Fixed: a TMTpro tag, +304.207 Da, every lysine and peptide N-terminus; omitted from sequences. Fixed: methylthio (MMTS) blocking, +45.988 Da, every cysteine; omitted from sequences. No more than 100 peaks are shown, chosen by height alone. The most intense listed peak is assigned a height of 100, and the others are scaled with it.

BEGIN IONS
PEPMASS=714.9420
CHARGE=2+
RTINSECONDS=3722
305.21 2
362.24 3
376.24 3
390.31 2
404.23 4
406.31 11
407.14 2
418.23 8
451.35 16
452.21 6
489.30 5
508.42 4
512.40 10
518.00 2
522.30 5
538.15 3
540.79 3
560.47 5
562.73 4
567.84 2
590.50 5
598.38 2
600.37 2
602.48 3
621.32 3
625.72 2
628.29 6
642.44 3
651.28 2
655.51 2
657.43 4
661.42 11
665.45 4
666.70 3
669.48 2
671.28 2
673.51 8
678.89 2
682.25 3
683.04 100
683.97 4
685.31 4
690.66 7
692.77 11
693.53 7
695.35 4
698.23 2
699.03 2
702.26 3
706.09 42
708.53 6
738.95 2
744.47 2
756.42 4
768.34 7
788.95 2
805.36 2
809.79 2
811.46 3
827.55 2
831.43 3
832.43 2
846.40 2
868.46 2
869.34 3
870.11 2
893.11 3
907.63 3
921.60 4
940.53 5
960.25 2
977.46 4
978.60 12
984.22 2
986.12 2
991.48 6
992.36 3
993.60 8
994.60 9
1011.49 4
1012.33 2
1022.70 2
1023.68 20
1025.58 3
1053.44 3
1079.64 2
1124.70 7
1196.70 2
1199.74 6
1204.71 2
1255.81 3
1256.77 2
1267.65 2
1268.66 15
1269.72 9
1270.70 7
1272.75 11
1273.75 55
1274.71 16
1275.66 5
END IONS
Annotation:
y1 +K 451.35
y2 +M(ox) 598.38
y3 +S 685.31
y4 +A 756.42
y6 +AI 940.53
b1 +I 418.23
b2 +A 489.30
b3 +A 560.47
b4 +I 673.51
b5 +A 744.47
b6 +S 831.43
b7 +M(ox) 978.60
y7-18 993.60
y7-17 994.60
b4-18 655.51
a1 390.31
parent-18^2+ 706.09
y1 M+1 452.21
b6 M+1 832.43
Best hit: IAAIASM(ox)K
Certainty: 99%
Chemical formula: C51[13C]14H115N11[15N]4O17S | Precursor mass error: +1.9 ppm | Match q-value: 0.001 | Protein match: Protein FAM110B (FAM110B, Q8TC76) | Residues: 230-237 | Protein's organism: Homo sapiens

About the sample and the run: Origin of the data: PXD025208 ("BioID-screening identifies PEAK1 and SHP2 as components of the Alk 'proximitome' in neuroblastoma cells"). The sample was obtained from Homo sapiens. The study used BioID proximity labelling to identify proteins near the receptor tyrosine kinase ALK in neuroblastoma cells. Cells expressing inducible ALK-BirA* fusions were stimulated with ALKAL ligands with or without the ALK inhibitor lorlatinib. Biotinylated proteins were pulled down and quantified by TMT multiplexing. Conditions of this sample: strain: neuroblastoma cell line expressing inducible ALK-BirA*; material: cells; extract: streptavidin pull-down of biotinylated proteins. The digesting enzyme was trypsin. Instrument = Orbitrap Fusion Lumos; fragmentation = CID. Fragments were measured at unit resolution, so match them within 0.5 m/z.